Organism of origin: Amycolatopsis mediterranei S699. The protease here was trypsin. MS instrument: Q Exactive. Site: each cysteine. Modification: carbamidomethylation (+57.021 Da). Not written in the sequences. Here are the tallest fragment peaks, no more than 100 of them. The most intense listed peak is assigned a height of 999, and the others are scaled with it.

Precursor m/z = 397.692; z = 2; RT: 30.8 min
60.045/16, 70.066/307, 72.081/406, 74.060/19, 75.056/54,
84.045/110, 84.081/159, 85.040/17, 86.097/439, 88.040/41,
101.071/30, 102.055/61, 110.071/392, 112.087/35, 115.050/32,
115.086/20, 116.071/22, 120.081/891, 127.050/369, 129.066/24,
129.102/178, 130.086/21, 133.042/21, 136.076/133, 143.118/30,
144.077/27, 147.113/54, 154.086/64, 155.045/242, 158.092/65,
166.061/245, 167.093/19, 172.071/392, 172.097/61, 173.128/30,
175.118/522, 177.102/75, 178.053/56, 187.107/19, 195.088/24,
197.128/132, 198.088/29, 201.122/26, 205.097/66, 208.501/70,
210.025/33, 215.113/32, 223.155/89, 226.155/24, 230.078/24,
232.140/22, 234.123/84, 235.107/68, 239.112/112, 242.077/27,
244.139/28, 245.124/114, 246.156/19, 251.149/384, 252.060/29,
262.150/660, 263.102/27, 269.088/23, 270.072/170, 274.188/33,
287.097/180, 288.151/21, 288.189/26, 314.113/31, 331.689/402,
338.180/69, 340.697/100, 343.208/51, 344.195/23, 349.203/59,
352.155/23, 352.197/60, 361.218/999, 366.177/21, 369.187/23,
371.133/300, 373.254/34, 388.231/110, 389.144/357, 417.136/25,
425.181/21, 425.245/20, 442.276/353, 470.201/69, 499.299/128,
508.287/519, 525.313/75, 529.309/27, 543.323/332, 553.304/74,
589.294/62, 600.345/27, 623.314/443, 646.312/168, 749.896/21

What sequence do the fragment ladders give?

The precursor m/z of 397.692 at charge 2+ translates to a neutral mass of 793.369 Da.

y ions in order from the C-terminus, measured from water plus a proton (19.018):
y1 175.118: +156.100 = R
y2 262.150: +87.032 = S
y3 361.218: +99.068 = V
y4 508.287: +147.069 = F
y5 623.314: +115.027 = D
Step from the last y ion to MH+: 171.06 = possibly G + N (order not shown)

Start at 1.007 (a proton) and follow the b series from the N-terminus:
b2 172.071: +171.064 = possibly G + N (order not shown)
b3 287.097: +115.026 = D

Together the steps give (171.064 Da)DFVSR, with each open stretch written as its mass.

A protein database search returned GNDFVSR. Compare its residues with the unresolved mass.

GN accounts for the 171.064 gap (calc. 171.064).
The whole peptide comes to 793.372 Da, against 793.369 measured.

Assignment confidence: 99%
What each peak is: 60.05 (Imm-S), 72.08 (Imm-V), 88.04 (Imm-D), 112.09 (Imm-R-NH3), 120.08 (Imm-F), 144.08 (a2), 155.05 (b2-NH3), 158.09 (y1-NH3), 172.07 (b2), 175.12 (y1), 187.11 (internal VS), 230.08 (internal ND), 235.11 (internal DF-CO), 244.14 (y2-H2O), 245.12 (y2-NH3), 262.15 (y2), 263.10 (internal DF), 269.09 (b3-H2O), 270.07 (b3-NH3), 287.10 (b3), 343.21 (y3-H2O), 344.20 (y3-NH3), 361.22 (y3), 417.14 (b4-NH3), 508.29 (y4), 623.31 (y5)